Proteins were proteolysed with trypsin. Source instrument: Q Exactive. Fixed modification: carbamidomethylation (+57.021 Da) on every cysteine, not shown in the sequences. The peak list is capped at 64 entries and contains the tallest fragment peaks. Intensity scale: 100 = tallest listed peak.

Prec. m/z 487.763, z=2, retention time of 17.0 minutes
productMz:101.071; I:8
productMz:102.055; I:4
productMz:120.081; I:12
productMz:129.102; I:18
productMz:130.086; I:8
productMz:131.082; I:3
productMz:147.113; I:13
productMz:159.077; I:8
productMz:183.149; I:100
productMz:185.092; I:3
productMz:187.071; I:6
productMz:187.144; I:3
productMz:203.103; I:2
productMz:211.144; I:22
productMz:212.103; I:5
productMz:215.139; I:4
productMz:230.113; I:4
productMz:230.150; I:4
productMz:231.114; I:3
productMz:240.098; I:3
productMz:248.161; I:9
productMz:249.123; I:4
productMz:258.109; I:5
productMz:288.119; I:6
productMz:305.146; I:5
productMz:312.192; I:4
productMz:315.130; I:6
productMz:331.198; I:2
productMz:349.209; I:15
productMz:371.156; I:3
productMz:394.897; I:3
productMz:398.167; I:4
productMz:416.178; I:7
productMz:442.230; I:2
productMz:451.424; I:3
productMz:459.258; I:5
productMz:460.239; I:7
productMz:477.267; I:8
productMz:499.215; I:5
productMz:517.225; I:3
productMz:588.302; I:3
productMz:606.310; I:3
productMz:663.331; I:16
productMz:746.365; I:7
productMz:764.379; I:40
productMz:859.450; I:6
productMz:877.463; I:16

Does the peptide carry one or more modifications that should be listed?
Modifications to report: none.

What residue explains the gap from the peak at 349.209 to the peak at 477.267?
Measured gap 128.058 versus residue mass 128.059: a match to glutamine (Q).

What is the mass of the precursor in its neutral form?
973.511 Da, the result of (m/z minus 1.00728) times 2.

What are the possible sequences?
PLTGEQTTK (confident)

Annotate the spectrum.
101.071 is imm. Q | 102.055 is imm. E | 129.102 is y1-18 | 130.086 is y1-17 | 131.082 is internal-TG-28 | 147.113 is y1 | 159.077 is internal-TG | 183.149 is a2 | 185.092 is internal-TT-18 | 187.071 is internal-GE | 187.144 is internal-LT-28 | 203.103 is internal-TT | 211.144 is b2 | 212.103 is internal-QT-18 | 215.139 is internal-LT | 230.113 is internal-QT | 230.150 is y2-18 | 240.098 is internal-EQ-18 | 248.161 is y2 | 258.109 is internal-EQ | 288.119 is internal-TGE | 312.192 is b3 | 315.130 is internal-GEQ | 331.198 is y3-18 | 349.209 is y3 | 416.178 is internal-TGEQ | 459.258 is y4-18 | 460.239 is y4-17 | 477.267 is y4 | 588.302 is y5-18 | 606.310 is y5 | 663.331 is y6 | 746.365 is y7-18 | 764.379 is y7 | 859.450 is y8-18 | 877.463 is y8

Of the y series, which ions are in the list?
y1, y2, y3, y4, y5, y6, y7 and y8.

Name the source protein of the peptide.
Fibronectin (FN1, Q28377), residues 988 to 996.

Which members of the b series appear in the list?
b2 and b3.

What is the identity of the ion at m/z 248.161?
m/z 248.161 is due to y2, that is, the last 2 residues (TK), charge 1+.